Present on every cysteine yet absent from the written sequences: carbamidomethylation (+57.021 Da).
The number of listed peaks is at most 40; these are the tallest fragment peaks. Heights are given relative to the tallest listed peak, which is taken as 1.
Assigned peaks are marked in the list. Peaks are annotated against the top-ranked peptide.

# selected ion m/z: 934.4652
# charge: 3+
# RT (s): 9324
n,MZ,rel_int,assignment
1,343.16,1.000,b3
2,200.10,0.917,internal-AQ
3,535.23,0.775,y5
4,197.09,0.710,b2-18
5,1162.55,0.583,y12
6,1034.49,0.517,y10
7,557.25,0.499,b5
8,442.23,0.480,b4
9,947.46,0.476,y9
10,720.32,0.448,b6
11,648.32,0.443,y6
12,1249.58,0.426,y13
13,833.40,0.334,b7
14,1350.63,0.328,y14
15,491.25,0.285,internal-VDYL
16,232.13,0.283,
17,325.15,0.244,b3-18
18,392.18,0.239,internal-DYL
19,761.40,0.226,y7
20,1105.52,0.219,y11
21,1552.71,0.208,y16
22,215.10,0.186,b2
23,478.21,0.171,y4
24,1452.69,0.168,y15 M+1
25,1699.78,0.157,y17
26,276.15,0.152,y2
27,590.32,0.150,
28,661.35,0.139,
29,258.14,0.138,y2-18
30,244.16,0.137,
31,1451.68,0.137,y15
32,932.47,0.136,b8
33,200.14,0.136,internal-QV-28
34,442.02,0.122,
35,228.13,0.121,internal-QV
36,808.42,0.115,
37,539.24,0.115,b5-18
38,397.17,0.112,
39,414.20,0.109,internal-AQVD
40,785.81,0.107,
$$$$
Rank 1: (ac)-TAQVDYLVVAFTTTSGASGELLGSDEK
Confidence: 0.99
Calculated mass: 2800.3655 Da
Intensity explained: 90%
Bond coverage: 21 of 26
Protein match: Epithelial splicing regulatory protein 1 (ESRP1, A0A671UHN3)
Position in protein: 2-28

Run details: Taxon: Sparus aurata. Experimental condition: material: skin mucus; treatment: hypoxia. The protein sample was treated with trypsin for digestion. Tandem mass spectra were obtained on Q Exactive.